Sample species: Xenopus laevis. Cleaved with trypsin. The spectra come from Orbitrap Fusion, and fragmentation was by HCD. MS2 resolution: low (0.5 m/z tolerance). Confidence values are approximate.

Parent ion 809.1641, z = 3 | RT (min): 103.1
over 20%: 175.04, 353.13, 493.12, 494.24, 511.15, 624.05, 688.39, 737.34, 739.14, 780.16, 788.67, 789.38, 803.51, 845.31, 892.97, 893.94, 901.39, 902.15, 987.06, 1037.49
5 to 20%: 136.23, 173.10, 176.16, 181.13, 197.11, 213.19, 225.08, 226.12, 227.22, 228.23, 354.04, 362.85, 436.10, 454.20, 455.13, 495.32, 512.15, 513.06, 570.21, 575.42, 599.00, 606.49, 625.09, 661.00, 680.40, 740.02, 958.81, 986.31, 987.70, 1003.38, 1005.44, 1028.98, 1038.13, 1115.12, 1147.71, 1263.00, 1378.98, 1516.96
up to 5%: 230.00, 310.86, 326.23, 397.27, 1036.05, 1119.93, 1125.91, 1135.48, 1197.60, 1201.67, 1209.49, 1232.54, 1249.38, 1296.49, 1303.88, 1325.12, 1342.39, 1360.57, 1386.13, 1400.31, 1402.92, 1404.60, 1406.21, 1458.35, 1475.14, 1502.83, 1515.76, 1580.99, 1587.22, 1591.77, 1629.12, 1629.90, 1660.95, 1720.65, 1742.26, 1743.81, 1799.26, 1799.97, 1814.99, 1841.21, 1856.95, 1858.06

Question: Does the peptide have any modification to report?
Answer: Yes, specifically cyclisation to pyroglutamate on the N-terminus.

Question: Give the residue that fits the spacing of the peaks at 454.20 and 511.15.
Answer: The spacing comes out at 56.95. That corresponds to glycine (G), residue mass 57.02.

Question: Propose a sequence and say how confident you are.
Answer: [-17.0265]-QLQTGLLLVTGPLAINRIPLRR
Certainty: 99%

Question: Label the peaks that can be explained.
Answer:
- 175.04: y1
- 197.11: a2
- 225.08: b2
- 353.13: b3
- 354.04: b3 isotope
- 436.10: b4-H2O
- 454.20: b4
- 493.12: b5-H2O or y13+++
- 511.15: b5
- 512.15: b5 isotope
- 688.39: y12++
- 737.34: b7
- 739.14: y13++
- 788.67: y14++
- 845.31: y15++
- 892.97: y16-NH3++ or y16-H2O++
- 901.39: y16++
- 987.06: y18++
- 1037.49: y8 or y19++

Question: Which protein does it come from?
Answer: 60S ribosomal protein L6 (rpl6.L, A0A1L8I1W4), residues 137 to 158.

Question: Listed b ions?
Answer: b2, b3, b4, b5 and b7.